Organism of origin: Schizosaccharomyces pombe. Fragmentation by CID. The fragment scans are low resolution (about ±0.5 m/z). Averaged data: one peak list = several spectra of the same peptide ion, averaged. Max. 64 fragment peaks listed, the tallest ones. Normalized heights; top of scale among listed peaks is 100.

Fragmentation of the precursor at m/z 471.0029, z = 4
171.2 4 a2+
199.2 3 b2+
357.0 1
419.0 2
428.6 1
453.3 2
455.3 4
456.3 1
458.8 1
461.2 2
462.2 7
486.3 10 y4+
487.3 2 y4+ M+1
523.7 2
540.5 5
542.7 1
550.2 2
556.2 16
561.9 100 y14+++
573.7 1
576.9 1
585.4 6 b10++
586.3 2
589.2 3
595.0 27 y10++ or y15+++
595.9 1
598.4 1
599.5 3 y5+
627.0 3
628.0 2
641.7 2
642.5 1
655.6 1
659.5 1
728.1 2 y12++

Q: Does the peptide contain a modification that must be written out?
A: Modified: yes (oxidation on M9).

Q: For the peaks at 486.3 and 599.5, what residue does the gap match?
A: The interval measures 113.2 and matches leucine or isoleucine (L/I), residue mass 113.1.

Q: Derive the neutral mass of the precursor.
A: The m/z less the proton mass (1.00728), all multiplied by 4, is 1879.982 Da.

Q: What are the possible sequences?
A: VVNNHELSM(+15.99)EIIPNKK (prob. 99%)

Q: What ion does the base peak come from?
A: The peak at m/z 561.9 is the ion y14+++, which here means the last 14 residues (NNHELSMEIIPNKK), charge 3+.

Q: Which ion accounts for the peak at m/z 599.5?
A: The signal at m/z 599.5 is annotated y5+: the last 5 residues (IPNKK), charge 1+.

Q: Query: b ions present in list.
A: b2 and b10.